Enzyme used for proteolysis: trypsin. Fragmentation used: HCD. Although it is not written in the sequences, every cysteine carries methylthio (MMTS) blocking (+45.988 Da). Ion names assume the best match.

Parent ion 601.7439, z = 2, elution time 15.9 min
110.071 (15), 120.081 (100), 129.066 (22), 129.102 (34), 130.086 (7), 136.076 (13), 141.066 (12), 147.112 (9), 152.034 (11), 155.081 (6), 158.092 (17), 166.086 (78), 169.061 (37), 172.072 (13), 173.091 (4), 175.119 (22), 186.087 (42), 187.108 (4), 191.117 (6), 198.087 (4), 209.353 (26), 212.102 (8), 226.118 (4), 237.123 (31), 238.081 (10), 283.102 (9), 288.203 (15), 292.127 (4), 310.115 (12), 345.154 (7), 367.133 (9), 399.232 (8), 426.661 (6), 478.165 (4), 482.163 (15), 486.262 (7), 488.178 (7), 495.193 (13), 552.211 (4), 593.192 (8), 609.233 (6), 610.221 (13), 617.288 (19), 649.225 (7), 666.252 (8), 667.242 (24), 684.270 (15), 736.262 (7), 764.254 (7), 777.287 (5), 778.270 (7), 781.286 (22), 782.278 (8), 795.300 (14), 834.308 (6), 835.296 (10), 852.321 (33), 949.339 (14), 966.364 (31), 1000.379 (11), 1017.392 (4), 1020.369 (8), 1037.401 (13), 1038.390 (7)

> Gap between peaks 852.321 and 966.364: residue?
Measured gap 114.043 versus residue mass 114.043: a match to asparagine (N).

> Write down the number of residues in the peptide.
Length: 12 residues.

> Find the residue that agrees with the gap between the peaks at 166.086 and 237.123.
The residue mass of alanine (A) is 71.037, which matches the gap of 71.037.

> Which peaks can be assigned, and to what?
y1 +F = 166.086 | y2 +A = 237.123 | y10 = 1017.392 | b2 +GQ = 186.087 | b5 +DGH = 495.193 | b6 +G = 552.211 | b7 +D = 667.242 | b8 +Q = 795.300 | b9 +G = 852.321 | b9++ = 426.661 | b10 +N = 966.364 | b11 +A = 1037.401 | y10-NH3 = 1000.379 | b2-NH3 = 169.061 | b3-H2O = 283.102 | b5-NH3 = 478.165 | b7-H2O = 649.225 | b8-H2O = 777.287 | b8-NH3 = 778.270 | b9-H2O = 834.308 | b9-NH3 = 835.296 | b10-NH3 = 949.339 | b11-NH3 = 1020.369 | a2 = 158.092 | internal-GN = 172.072 | internal-DGH = 310.115 | internal-DGHG = 367.133 | imm(H) = 110.071 | imm(F) = 120.081

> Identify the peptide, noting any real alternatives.
GQDGHGDQGNAF (confidence 99%)

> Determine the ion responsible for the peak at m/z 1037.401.
m/z 1037.401 corresponds to b11, i.e. the first 11 residues (GQDGHGDQGNA), charge 1+.

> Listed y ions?
y1, y2 and y10.

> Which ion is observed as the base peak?
m/z 120.081 = imm(F); the immonium ion of phenylalanine.

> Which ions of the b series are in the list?
b2, b5, b6, b7, b8, b9, b10 and b11.